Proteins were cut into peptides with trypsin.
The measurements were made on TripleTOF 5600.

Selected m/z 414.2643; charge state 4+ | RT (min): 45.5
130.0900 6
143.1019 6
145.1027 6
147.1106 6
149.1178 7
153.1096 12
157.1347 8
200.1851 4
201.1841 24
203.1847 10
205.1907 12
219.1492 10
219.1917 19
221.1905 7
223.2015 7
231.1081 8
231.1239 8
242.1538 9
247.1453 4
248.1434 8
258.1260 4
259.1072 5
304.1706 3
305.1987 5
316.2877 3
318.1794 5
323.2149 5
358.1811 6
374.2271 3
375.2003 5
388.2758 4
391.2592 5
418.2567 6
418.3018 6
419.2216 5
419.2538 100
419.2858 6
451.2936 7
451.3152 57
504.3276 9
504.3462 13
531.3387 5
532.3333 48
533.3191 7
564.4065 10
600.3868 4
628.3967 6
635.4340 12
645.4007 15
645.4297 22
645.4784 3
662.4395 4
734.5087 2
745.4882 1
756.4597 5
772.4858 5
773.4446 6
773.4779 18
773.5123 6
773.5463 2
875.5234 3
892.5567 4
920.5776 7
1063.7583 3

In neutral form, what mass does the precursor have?
1653.028 Da; that is (m/z − 1.00728) times 4.

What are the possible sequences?
[+304.2054]-NILQFVAIK[+304.2054] (0.99)

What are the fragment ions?
219.1492 (int FV-CO) | 247.1453 (int FV) | 318.1794 (int FVA) | 375.2003 (int QFV) | 391.2592 (a1) | 419.2538 (b1) | 451.3152 (y1) | 504.3462 (a2) | 532.3333 (b2) | 564.4065 (y2) | 628.3967 (b3-NH3) | 635.4340 (y3) | 645.4297 (b3) | 734.5087 (y4) | 745.4882 (a4) | 756.4597 (b4-NH3) | 773.4779 (b4)

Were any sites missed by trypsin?
Missed cleavages: none.